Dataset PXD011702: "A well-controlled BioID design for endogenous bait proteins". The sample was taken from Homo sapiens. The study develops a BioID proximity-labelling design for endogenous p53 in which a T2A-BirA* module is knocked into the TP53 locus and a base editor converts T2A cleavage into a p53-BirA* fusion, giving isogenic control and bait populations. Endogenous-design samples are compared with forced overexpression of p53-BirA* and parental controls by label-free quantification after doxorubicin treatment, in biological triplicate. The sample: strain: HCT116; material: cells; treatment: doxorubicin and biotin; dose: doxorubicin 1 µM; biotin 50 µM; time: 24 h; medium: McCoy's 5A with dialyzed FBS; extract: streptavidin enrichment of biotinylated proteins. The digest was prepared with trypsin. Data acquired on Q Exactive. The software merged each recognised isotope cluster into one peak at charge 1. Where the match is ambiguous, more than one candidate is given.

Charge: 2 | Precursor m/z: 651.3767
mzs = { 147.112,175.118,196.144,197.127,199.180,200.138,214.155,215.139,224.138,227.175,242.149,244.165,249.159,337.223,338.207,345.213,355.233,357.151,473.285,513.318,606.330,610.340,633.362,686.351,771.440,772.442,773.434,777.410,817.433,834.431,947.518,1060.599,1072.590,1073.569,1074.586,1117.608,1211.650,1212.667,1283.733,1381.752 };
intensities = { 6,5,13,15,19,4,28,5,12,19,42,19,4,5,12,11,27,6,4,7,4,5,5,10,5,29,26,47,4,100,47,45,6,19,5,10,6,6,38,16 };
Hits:
1) QLLLGPTYATPK - almost certain, 99%
Modifications: none
Intensity explained: 63%
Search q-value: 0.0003
Source protein: Trifunctional enzyme subunit beta, mitochondrial (HADHB, P55084)
Organism: Homo sapiens
Specificity: one end was not made by the enzyme
Peak assignments: 147.11 (y1+); 244.17 (y2+); 345.21 (y3+); 777.41 (y7+); 834.43 (y8+); 947.52 (y9+); 1060.60 (y10+); 242.15 (b2+); 355.23 (b3+); 224.14 (b2-H2O+); 337.22 (b3-H2O+); 338.21 (b3-NH3+); 214.16 (a2+); 199.18 (int LL-CO); 227.18 (int LL)